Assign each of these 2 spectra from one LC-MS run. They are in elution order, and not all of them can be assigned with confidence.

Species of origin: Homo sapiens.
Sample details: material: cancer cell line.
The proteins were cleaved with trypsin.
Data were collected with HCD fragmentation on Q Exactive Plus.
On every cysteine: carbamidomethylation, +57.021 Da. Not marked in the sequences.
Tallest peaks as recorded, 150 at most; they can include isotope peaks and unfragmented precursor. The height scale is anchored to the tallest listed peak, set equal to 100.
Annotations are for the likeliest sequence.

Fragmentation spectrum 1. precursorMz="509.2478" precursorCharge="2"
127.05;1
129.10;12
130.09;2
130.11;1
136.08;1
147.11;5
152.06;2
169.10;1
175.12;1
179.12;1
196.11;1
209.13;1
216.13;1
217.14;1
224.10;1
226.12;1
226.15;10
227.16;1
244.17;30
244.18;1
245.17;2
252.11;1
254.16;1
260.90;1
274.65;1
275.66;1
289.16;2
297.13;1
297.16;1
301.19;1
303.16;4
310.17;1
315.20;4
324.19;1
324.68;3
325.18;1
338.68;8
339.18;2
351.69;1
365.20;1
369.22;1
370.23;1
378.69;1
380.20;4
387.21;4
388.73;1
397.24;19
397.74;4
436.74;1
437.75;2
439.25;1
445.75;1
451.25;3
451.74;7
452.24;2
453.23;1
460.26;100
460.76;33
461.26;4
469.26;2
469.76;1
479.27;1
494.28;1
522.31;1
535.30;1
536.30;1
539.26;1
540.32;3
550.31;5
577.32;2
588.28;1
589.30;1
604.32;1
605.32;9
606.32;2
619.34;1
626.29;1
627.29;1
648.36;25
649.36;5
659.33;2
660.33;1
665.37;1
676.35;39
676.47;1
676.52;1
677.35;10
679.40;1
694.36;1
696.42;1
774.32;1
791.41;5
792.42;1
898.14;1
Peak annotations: no assignments
Peptide matches: no peptide assigned

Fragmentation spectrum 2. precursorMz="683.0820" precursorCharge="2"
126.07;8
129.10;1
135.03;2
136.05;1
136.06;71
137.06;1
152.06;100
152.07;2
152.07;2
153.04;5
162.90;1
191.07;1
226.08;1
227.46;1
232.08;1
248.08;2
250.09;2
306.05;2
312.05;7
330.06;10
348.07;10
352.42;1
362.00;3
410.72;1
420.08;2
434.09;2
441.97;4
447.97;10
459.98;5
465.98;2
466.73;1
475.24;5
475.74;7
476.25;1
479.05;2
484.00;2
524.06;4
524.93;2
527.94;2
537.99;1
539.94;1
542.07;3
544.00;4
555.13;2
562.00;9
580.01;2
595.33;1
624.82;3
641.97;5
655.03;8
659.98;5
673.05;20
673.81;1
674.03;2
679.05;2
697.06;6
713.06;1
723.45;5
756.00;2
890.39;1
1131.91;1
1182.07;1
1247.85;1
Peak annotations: no assignments
Peptide matches: unidentified